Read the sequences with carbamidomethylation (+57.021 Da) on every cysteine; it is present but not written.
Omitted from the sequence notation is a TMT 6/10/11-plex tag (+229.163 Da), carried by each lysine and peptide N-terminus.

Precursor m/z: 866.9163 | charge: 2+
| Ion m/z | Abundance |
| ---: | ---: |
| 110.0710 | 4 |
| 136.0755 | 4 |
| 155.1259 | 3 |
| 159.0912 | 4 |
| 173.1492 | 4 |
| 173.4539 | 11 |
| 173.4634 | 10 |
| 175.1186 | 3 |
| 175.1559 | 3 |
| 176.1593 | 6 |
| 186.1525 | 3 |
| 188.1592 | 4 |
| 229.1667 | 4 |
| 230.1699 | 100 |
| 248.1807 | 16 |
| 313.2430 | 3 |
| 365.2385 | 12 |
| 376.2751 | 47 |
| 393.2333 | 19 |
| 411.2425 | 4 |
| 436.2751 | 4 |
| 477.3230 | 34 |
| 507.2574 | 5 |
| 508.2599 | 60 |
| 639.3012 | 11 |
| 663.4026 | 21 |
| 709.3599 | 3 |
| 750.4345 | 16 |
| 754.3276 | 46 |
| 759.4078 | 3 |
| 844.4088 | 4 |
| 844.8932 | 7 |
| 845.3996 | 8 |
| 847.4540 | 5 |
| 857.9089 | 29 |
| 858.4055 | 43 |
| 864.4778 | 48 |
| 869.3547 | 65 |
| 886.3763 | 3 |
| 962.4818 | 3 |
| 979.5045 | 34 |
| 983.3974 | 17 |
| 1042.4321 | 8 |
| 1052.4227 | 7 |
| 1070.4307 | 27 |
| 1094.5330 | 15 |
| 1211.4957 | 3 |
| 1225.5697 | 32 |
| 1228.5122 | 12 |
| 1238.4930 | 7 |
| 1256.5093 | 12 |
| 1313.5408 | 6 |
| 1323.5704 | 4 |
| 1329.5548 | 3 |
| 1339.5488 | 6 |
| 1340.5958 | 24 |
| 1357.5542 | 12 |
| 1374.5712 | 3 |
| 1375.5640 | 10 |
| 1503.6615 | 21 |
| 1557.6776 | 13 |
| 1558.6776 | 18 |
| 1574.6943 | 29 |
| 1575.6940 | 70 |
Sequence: YDMDDNSWTK, 99%
PTMs: only the fixed ones | Molecular formula: C70[13C]8H115N15[15N]2O25S | Precursor mass error: +0.0 ppm | Backbone bonds with an ion: 9 of 9 | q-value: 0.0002 | Taxon: Homo sapiens | Order not fixed by the main ion series: none
Marked peaks:
mz,ion
136.0755,Imm-Y
159.0912,Imm-W
230.1699,tag ion
365.2385,a1
376.2751,y1
393.2333,b1
477.3230,y2
508.2599,b2
639.3012,b3
663.4026,y3
750.4345,y4
754.3276,b4
847.4540,y5-NH3
857.9089,prec-H2O 2+
858.4055,prec-NH3 2+
864.4778,y5
869.3547,b5
962.4818,y6-NH3
979.5045,y6
983.3974,b6
1042.4321,a7
1052.4227,b7-H2O
1070.4307,b7
1094.5330,y7
1225.5697,y8
1228.5122,a8
1238.4930,b8-H2O
1256.5093,b8
1323.5704,y9-NH3
1329.5548,a9
1339.5488,b9-H2O
1340.5958,y9
1357.5542,b9

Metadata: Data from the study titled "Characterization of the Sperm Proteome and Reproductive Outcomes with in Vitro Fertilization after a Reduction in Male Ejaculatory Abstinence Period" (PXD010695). Species sampled: Homo sapiens. Conditions of this sample: material: sperm from semen; clinical group: normal. Protein cleavage by trypsin. Mass spectrometer: Orbitrap Fusion. Fragmentation method: HCD.